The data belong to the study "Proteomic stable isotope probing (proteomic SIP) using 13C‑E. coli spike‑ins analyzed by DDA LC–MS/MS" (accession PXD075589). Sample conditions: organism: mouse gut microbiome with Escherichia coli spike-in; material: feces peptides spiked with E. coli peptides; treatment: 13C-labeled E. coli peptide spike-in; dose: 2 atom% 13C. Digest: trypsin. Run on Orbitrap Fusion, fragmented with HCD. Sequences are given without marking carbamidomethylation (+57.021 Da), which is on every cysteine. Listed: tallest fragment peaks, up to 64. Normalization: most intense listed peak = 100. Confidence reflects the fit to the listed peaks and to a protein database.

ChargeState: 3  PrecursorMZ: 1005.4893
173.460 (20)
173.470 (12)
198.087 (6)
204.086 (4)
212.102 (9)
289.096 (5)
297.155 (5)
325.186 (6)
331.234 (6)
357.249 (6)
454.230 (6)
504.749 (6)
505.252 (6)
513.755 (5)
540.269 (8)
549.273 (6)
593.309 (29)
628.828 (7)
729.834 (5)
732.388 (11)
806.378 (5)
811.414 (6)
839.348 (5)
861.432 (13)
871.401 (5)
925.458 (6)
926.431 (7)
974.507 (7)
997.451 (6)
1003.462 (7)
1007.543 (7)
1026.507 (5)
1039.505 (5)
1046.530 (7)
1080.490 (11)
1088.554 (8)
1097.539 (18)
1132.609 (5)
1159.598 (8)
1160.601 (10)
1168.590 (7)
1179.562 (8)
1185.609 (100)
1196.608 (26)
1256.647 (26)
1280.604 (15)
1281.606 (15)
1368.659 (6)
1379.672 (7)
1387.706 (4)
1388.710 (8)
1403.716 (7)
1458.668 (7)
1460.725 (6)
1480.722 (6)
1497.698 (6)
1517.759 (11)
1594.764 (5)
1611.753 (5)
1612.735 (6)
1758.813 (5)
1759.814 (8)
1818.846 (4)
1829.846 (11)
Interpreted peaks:
- int(PN), 212.102
- int(PNL), 325.186
- y3, 331.234
- b9-18^2+, 454.230
- b10-18^2+, 504.749
- b10-18^2+ iso1, 505.252
- b10^2+, 513.755
- b11-18^2+, 540.269
- b11^2+, 549.273
- y11^2+, 593.309
- y12^2+, 628.828
- y7, 732.388
- b17^2+, 806.378
- b8, 811.414
- y8, 861.432
- b18-17^2+, 871.401
- b9, 925.458
- y9, 974.507
- b10, 1026.507
- y10, 1088.554
- b11, 1097.539
- b12-64, 1132.609
- y11-17, 1168.590
- y11, 1185.609
- b12, 1196.608
- y12, 1256.647
- y26-18^2+, 1280.604
- b14, 1368.659
- y13, 1403.716
- y14, 1460.725
- b15, 1497.698
- y15, 1517.759
- b17, 1611.753
- b18, 1758.813
- b18 iso1, 1759.814
- y18, 1818.846
- b19, 1829.846
Proposed sequence: SVLHGM[Oxidation]GLNTAVGDEGGFAPNLESNEAAIK (high, 98%)
Modifications: oxidation on M6
Chemical formula: C128H204N36O46S
Matched intensity: 68%
Bonds covered: 16 of 29
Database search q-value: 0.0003